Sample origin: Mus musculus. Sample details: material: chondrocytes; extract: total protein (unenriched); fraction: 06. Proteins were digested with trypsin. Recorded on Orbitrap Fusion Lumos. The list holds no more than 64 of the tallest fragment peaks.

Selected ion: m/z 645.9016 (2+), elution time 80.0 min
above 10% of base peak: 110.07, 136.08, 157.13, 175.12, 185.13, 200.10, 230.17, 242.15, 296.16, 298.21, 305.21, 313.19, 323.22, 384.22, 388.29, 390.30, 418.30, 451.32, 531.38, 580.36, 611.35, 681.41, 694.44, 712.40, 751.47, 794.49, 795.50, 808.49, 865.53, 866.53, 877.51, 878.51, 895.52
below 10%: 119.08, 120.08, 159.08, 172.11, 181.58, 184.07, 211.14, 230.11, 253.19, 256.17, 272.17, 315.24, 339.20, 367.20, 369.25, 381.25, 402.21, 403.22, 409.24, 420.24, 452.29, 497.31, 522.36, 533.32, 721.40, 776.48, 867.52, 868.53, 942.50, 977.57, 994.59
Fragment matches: 157.13 is a2; 185.13 is b2; 298.21 is b3; 305.21 is whole tag; 313.19 is internal ALQ; 384.22 is internal ALQA; 409.24 is b4-17; 451.32 is y1; 497.31 is b5; 580.36 is y2; 681.41 is y3; 776.48 is y4-18; 794.49 is y4; 865.53 is y5
What it could be:
- LALQALTEK[TMTpro] (99%)
Precursor error: +0.5 ppm | Explained intensity: 41% | Bonds covered: 7 of 8 | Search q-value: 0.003 | Protein match: Cytoskeleton-associated protein 4 (Ckap4, Q8BMK4) | Location: 327-335 | Taxon: Mus musculus | Stretches of unproven order: L1-A2